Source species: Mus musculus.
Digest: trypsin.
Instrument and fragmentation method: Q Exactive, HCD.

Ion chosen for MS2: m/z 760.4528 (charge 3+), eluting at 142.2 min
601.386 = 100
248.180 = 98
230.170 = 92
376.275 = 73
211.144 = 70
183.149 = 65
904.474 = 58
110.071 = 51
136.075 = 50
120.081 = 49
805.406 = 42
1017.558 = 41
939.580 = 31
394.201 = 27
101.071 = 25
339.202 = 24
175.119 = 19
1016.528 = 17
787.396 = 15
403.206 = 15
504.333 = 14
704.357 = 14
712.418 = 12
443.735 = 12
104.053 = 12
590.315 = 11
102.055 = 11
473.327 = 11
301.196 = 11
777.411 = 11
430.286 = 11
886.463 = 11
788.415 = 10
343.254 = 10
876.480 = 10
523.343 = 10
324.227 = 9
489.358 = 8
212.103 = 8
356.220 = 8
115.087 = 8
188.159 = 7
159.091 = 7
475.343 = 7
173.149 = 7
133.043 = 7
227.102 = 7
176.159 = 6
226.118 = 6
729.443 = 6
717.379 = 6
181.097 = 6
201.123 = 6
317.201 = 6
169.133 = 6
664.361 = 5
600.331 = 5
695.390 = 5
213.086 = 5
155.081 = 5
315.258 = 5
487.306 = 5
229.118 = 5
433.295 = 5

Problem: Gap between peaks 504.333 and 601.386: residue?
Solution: The residue matching the gap of 97.053 is proline (P), residue mass 97.053.

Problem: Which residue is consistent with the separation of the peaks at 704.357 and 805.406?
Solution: Spacing 101.049 -> threonine (T), residue mass 101.048.

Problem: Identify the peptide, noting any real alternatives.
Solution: [+229.1629]-SLC[+57.0215]NTVIPIIPLQPQK[+229.1629] (0.99)

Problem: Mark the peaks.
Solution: immonium Q (101.071); immonium C(cam) (133.043); intact tag (230.170); y3^2+ (301.196); b1 (317.201); int IPI (324.227); int PLQ (339.202); y1 (376.275); b2 (430.286); y2-NH3 (487.306); y2 (504.333); b3 (590.315); y3 (601.386); b4 (704.357); y4-NH3 (712.418); y4 (729.443); a5 (777.411); b5-H2O (787.396); b5 (805.406); a6 (876.480); b6-H2O (886.463); b6 (904.474); y6 (939.580); b7 (1017.558)